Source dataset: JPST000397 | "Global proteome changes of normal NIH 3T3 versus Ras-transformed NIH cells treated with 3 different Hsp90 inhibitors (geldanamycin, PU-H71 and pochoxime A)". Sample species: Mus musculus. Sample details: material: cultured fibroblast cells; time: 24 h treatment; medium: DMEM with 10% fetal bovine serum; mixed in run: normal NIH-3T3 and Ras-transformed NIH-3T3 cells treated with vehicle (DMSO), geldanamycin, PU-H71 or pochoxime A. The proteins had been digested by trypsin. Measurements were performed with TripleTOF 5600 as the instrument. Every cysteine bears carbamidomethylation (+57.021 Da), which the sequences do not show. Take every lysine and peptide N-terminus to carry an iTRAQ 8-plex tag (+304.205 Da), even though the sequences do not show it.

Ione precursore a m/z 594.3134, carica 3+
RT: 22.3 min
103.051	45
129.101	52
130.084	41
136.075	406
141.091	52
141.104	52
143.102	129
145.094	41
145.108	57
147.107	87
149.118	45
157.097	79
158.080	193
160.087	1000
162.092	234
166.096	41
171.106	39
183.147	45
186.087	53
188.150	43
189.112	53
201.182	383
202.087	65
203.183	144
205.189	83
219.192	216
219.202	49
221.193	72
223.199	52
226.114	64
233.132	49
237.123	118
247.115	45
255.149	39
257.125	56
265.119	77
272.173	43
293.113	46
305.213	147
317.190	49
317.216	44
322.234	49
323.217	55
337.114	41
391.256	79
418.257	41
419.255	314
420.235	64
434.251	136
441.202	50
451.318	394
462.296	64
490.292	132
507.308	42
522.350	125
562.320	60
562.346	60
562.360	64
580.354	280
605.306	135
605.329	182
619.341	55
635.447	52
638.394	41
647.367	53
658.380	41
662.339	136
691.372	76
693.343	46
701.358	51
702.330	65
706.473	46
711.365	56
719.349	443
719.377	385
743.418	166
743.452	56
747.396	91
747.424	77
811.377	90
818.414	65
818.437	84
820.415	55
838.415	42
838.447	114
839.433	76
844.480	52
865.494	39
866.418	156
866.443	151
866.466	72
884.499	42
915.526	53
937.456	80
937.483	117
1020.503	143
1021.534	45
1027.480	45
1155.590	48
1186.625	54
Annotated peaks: {"451.318": "y1 +K", "580.354": "y2 +E", "743.418": "y3 +Y", "844.480": "y4 +T", "915.526": "y5 +A", "419.255": "b1 +N", "490.292": "b2 +A", "605.329": "b3 +D", "662.339": "b4 +G", "719.349": "b5 +G", "866.443": "b6 +F", "937.456": "b7 +A", "562.346": "y2-H2O", "701.358": "b5-H2O", "702.330": "b5-NH3", "1020.503": "b8-H2O", "391.256": "a1", "462.296": "a2", "136.075": "Imm-Y", "305.213": "tag ion"}
Shortlist:
#1 NADGGFATYEK [firm]
Mods: only the fixed ones
Chemical formula: C65[13C]14H121N19[15N]2O25
Mass error: -3.9 ppm
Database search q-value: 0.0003
Source protein: Lanosterol synthase (Lss, Q8BLN5)
Residues: 496-506
Neutral mass: 1779.918 Da
Residues whose order the peaks leave open: none